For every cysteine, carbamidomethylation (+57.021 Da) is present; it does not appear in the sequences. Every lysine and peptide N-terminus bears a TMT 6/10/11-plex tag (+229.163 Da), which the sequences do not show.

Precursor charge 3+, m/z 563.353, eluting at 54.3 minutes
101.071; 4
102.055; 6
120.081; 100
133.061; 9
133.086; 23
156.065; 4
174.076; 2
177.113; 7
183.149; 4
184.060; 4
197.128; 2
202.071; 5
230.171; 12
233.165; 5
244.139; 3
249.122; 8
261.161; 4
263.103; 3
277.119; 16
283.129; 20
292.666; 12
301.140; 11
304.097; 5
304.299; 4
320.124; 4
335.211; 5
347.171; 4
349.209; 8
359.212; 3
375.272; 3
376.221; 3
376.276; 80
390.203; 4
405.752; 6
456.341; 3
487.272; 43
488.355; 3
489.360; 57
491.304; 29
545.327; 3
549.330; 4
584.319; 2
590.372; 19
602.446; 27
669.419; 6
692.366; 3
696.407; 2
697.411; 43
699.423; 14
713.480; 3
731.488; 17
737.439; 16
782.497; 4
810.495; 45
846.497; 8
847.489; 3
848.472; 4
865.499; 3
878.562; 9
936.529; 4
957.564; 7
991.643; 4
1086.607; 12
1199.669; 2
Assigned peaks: 376.276 = y1, 489.360 = y2, 602.446 = y3, 731.488 = y4, 878.562 = y5, 991.643 = y6, 359.212 = b1, 487.272 = b2, 697.411 = b4, 810.495 = b5, 957.564 = b6, 1086.607 = b7, 713.480 = y4-H2O, 669.419 = a4, 782.497 = a5, 233.165 = int(LF-CO), 249.122 = int(FE-CO), 261.161 = int(LF), 277.119 = int(FE), 390.203 = int(LFE), 101.071 = imm. Q, 102.055 = imm. E, 120.081 = imm. F, 230.171 = tag ion
Best hit: EQPLLFELLK, firm
Mods: only the fixed ones; Molecular formula: C75[13C]8H136N14[15N]2O20; Intensity explained: 66%; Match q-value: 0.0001; Taxon: Rattus norvegicus; Order taken from the database: P3-L4

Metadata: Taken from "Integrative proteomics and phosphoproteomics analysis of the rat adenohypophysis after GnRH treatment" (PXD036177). Derived from Rattus norvegicus. The study asks how gonadotropin-releasing hormone (GnRH) stimulation changes protein abundance and protein phosphorylation in the rat adenohypophysis, in relation to FSH synthesis and secretion. Male rats received a GnRH analog (gonadorelin) or served as negative controls, three pooled replicates per group. Samples were TMT-labelled, combined, fractionated by high-pH HPLC and analysed for the proteome and an IMAC-enriched phosphoproteome. Conditions of this sample: material: adenohypophysis; multiplexed conditions: negative control and GnRH (gonadorelin) treated. enzyme=trypsin. The peptide ions were fragmented by HCD; the mass spectrometer was Q Exactive HF.